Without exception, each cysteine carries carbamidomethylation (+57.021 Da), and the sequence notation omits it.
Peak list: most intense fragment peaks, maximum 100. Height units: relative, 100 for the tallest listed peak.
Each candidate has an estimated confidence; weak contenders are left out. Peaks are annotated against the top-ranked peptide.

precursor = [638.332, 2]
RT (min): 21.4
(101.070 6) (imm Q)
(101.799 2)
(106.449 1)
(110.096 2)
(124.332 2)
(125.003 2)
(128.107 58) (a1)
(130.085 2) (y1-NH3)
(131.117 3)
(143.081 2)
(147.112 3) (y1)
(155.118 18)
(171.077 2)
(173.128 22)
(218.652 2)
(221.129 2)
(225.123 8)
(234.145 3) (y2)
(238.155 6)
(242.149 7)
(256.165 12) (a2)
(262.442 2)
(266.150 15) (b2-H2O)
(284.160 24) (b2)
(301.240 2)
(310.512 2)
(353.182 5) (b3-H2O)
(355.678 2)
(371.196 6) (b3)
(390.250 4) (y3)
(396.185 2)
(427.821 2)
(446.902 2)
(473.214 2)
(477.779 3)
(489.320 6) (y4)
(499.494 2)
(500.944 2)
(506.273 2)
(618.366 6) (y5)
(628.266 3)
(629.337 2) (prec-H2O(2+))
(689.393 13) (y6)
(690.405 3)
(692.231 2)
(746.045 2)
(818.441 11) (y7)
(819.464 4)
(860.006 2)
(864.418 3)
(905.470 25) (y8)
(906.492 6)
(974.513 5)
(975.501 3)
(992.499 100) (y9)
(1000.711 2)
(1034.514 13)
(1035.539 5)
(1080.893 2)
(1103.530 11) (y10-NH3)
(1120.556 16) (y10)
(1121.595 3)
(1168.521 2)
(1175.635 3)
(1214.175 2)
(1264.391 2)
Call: (+42.01)-LQSSEAEVRSK
Est. probability: 99%
Could also be: none
PTMs: acetylation on the N-terminus | Bonds covered: 10 of 10 | Species: Homo sapiens

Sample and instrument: The sample analysed here came from Homo sapiens. Proteins were proteolysed with trypsin. These are HCD spectra.